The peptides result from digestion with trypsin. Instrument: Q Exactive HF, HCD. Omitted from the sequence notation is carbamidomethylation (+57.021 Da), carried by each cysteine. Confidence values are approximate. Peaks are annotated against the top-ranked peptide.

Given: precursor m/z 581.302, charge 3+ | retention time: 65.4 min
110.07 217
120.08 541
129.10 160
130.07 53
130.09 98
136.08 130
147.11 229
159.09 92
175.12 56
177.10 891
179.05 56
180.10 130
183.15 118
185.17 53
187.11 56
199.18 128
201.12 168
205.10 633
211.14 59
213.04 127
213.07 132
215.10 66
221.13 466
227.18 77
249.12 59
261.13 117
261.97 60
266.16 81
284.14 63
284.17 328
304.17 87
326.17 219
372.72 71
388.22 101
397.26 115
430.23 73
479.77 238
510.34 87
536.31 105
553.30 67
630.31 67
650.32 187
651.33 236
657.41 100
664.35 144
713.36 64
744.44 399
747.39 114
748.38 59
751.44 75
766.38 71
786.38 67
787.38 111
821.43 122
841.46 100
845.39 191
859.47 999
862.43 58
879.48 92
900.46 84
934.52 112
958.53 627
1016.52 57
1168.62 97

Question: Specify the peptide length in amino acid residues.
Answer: 15 residues long.

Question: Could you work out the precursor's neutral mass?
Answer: It comes to 1740.884 Da, via (m/z − 1.00728) × 3.

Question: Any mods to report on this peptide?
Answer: No reportable modification.

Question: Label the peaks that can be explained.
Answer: immonium H at 110.07, immonium F at 120.08, y(1)-H2O at 129.10, y(1)-NH3 at 130.09, y(1) at 147.11, y(2)-H2O at 266.16, y(2) at 284.17, internal GFV at 304.17, y(6)^2 at 372.72, y(3) at 397.26, y(7)^2 at 430.23, y(8)^2 at 479.77, y(4) at 510.34, y(9)^2 at 553.30, y(5) at 657.41, y(6) at 744.44, y(7)-H2O at 841.46, y(7) at 859.47, y(8) at 958.53

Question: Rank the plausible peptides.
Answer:
#1 PNDPRGFVDSFLIHK, probable, 90%

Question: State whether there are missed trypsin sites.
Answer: 1; cleavage was missed after R5.

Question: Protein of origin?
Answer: Cytochrome P450 2K18 isoform X1 (cyp2k18, A0A8M2BB11), residues 268 to 282.

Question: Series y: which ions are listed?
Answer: y1, y2, y3, y4, y5, y6, y7, y8 and y9.